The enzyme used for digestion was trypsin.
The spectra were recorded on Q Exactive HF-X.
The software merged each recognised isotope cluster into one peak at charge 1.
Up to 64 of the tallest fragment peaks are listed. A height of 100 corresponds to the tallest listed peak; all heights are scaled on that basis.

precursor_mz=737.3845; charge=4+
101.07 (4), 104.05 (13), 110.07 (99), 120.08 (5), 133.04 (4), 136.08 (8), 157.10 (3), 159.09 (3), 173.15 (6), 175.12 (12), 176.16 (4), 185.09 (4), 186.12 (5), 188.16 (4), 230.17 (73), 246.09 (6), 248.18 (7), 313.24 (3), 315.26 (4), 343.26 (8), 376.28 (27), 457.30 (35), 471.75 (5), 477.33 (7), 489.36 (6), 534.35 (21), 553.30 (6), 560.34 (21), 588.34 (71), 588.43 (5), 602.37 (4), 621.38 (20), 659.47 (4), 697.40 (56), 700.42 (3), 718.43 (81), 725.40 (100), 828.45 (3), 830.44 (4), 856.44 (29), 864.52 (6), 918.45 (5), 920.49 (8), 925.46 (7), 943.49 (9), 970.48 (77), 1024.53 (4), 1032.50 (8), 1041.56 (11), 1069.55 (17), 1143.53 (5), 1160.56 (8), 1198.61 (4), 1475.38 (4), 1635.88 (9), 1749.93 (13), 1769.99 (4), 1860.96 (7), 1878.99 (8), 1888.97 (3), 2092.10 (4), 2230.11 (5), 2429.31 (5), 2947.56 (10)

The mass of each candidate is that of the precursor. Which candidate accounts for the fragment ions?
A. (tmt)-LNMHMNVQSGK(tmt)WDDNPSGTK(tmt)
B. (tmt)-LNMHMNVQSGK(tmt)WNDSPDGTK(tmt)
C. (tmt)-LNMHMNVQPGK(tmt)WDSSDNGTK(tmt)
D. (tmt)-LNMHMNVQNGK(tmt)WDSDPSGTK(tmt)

D, sequence (tmt)-LNMHMNVQNGK(tmt)WDSDPSGTK(tmt). The number of matched b and y ions is 13 for A, 11 for B, 11 for C and 15 for D.

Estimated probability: 99%
Interpreted peaks: 376.28 (y1), 477.33 (y2), 534.35 (y3), 621.38 (y4), 718.43 (y5), 920.49 (y7), 1635.88 (y11), 1749.93 (y12), 343.26 (b1), 457.30 (b2), 588.34 (b3), 725.40 (b4), 856.44 (b5), 970.48 (b6), 1069.55 (b7), 700.42 (y5-H2O), 1860.96 (y13-NH3), 315.26 (a1), 560.34 (a3), 697.40 (a4), 828.45 (a5), 1041.56 (a7), 157.10 (int. PS-CO), 185.09 (int. PS), 246.09 (int. NM), 101.07 (immonium Q), 104.05 (immonium M), 110.07 (immonium H), 159.09 (immonium W), 230.17 (cleaved tag)